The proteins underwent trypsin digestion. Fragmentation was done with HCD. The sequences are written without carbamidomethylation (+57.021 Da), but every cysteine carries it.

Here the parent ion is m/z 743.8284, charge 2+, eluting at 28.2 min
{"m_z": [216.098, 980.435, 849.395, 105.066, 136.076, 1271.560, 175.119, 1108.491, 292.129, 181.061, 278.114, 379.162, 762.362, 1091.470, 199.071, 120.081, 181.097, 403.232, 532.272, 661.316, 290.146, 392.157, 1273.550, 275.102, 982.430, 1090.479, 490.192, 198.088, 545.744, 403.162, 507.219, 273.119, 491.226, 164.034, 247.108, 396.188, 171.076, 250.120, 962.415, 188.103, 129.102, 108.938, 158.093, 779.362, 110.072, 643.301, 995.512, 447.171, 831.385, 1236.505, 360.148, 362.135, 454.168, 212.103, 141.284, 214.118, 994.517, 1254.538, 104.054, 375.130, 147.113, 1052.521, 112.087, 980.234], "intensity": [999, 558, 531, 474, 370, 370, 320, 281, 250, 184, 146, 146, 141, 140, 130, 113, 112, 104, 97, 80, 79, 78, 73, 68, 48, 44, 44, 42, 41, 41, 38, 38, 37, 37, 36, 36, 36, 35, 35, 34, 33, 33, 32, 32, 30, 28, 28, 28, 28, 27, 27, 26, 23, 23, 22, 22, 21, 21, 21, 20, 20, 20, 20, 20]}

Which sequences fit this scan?
SQYQMSTEEIDR - 99%

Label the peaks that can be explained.
immonium M (104.05), immonium R-NH3 (112.09), immonium Y (136.08), y(1)-NH3 (158.09), y(1) (175.12), a(2) (188.10), b(2)-H2O (198.09), b(2)-NH3 (199.07), b(2) (216.10), y(2)-NH3 (273.12), y(2) (290.15), int. QY (292.13), b(3)-NH3 (362.14), b(3) (379.16), y(3) (403.23), int. STEE (447.17), b(4)-NH3 (490.19), b(4) (507.22), y(4) (532.27), y(9)-H2O++ (545.74), y(5)-H2O (643.30), y(5) (661.32), y(6) (762.36), y(7)-H2O (831.39), y(7) (849.40), y(8) (980.44), y(9)-H2O (1090.48), y(9)-NH3 (1091.47), y(9) (1108.49), y(10)-NH3 (1254.54), y(10) (1271.56)

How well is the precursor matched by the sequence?
Using the theoretical m/z of 743.8276, one obtains an error of +1.1 ppm.